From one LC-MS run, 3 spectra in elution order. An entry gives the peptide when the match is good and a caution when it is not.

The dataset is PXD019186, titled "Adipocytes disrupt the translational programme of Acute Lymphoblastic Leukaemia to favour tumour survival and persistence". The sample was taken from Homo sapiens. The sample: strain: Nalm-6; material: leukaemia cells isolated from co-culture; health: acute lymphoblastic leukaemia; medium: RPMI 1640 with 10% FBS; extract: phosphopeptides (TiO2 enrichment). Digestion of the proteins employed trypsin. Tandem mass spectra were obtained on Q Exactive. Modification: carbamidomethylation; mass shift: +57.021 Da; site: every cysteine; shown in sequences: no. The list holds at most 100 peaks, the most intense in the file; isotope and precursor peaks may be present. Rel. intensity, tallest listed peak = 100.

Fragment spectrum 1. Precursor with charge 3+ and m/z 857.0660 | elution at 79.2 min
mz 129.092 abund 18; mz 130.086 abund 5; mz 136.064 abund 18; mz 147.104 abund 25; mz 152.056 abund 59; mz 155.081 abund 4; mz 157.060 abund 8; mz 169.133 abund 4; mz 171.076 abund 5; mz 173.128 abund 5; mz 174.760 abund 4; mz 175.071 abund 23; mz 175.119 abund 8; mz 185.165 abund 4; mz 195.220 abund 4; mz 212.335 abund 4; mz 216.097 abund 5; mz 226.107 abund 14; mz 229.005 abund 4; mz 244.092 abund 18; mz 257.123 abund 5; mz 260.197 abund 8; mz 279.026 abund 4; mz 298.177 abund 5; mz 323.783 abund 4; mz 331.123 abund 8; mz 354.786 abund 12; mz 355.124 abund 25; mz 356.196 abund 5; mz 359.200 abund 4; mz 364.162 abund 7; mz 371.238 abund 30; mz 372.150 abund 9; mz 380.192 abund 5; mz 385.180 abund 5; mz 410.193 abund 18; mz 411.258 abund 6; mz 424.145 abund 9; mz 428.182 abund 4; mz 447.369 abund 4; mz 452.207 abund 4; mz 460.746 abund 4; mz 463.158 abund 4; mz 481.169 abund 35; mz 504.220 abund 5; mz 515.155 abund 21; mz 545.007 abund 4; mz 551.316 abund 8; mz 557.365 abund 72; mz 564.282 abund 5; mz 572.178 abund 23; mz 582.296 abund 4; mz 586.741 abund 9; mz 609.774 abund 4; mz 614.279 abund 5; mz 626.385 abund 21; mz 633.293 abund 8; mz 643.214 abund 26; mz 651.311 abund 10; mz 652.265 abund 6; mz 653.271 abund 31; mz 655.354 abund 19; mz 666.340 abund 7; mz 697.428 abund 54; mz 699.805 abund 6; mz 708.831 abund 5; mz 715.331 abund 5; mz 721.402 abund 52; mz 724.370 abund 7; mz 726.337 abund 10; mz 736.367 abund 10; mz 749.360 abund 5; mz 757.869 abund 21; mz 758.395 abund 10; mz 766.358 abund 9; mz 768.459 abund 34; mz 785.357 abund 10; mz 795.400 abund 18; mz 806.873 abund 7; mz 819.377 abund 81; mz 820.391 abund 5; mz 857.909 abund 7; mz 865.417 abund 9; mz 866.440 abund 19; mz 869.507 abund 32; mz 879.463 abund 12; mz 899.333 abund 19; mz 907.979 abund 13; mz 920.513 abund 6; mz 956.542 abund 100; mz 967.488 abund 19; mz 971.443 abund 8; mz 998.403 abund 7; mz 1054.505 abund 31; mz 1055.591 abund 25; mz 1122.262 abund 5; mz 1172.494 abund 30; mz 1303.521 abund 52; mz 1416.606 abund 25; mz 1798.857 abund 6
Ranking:
#1 SSSSSSQPEHSAMLVSTAAS[+79.9663]PSLIK | high, 90%
Assignments: 130.086 y1-NH3, 157.060 b2-H2O, 175.071 b2, 216.097 int SQ, 244.092 b3-H2O, 260.197 y2, 298.177 int PSL, 331.123 b4-H2O, 364.162 int PEH, 411.258 int PSLI, 557.365 y5, 586.741 b12++, 626.385 y6-H3PO4, 652.265 b13++, 653.271 int PEHSAM, 697.428 y7-H3PO4, 699.805 b14-H2O++, 724.370 y6, 768.459 y8-H3PO4, 795.400 y7, 866.440 y8, 869.507 y9-H3PO4, 956.542 y10-H3PO4, 967.488 y9, 998.403 b20-NH3++, 1172.494 b12, 1303.521 b13, 1416.606 b14

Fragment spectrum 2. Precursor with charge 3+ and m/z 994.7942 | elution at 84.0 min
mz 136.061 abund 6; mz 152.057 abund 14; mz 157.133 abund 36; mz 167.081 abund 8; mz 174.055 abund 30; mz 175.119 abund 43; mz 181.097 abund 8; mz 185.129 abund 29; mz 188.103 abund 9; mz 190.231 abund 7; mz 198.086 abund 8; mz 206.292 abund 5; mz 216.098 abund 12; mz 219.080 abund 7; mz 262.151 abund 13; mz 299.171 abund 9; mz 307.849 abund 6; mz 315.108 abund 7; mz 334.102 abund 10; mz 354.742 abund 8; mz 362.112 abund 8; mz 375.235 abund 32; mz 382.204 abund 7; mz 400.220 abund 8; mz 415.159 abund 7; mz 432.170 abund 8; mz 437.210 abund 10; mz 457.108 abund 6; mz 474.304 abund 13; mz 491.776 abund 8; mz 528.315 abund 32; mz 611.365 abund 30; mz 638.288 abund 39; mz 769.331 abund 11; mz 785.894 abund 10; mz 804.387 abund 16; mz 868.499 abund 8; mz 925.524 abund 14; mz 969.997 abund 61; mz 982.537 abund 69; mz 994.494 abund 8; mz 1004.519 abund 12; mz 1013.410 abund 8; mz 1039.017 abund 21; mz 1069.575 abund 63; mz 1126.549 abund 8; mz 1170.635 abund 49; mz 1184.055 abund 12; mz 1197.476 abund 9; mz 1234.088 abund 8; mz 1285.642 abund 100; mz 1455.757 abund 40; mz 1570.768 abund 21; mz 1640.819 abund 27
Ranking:
#1 ALNTTDSSSS[+79.9663]PSLADGIDTSGGGSIHVISR | moderate, 75%
#2 ALNTTDSS[+79.9663]SSPSLADGIDTSGGGSIHVISR | very low, 10%
#3 ALNTTDSSS[+79.9663]SPSLADGIDTSGGGSIHVISR | very low, 10%
#4 ALNTTDS[+79.9663]SSSPSLADGIDTSGGGSIHVISR | very low, 5%
Assignments for the first candidate: 157.133 a2, 175.119 y1, 185.129 b2, 188.103 int NT-CO, 198.086 int NT-H2O, 216.098 int NT, 262.151 y2, 299.171 b3, 375.235 y3, 382.204 b4-H2O, 400.220 b4, 432.170 int NTTD, 474.304 y4, 491.776 y10++, 611.365 y5, 785.894 y16++, 868.499 y8, 925.524 y9, 969.997 y20++, 982.537 y10, 1004.519 y21-H3PO4++, 1069.575 y11, 1170.635 y12, 1184.055 y24++, 1285.642 y13, 1455.757 y15, 1570.768 y16

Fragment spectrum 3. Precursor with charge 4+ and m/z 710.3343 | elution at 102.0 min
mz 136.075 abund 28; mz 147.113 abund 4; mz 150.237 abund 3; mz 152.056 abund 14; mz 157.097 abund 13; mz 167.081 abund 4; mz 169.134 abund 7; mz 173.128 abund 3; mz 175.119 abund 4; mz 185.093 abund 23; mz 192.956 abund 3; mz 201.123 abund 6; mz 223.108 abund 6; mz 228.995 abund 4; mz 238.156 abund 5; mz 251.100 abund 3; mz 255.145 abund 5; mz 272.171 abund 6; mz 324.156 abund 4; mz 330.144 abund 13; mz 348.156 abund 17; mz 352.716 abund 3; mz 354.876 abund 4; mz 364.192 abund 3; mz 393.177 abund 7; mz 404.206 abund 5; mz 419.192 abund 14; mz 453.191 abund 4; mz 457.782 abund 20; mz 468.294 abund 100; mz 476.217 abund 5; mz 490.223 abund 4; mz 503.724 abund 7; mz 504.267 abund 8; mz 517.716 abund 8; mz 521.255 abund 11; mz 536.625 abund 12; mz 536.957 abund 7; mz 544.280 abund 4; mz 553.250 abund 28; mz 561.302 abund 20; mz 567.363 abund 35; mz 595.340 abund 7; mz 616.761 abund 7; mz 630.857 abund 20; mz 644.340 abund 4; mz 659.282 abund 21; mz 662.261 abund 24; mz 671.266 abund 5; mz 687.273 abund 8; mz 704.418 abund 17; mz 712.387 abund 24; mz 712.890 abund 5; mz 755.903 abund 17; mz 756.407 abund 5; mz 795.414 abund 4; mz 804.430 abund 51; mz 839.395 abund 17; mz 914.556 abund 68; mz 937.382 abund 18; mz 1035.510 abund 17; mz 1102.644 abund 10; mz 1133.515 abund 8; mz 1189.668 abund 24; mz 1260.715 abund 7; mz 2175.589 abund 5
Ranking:
#1 ISYT[+79.9663]PPES[+79.9663]PVPSYASSTPLHVPVPR | very high, 98%
Assignments: 136.075 imm. Y, 157.097 int PS-CO, 167.081 int PS-H2O, 173.128 a2, 175.119 y1, 185.093 int PS, 201.123 b2, 255.145 y2-NH3, 272.171 y2, 324.156 int PPE, 330.144 int PSY-H2O, 348.156 int PSY, 352.716 y6++, 364.192 b3, 419.192 int PSYA, 457.782 y8++, 468.294 y4, 504.267 y14+++, 536.625 y15+++, 536.957 y15+++ M+1, 544.280 b5-H3PO4, 567.363 y5, 595.340 y11++, 630.857 y12++, 687.273 int PPES[+79.9663]PV, 704.418 y6, 712.387 y13++, 712.890 y13++ M+1, 755.903 y14++, 756.407 y14++ M+1, 795.414 y15-H2O++, 804.430 y15++, 914.556 y8, 937.382 b8-H3PO4, 1102.644 y10, 1189.668 y11, 1260.715 y12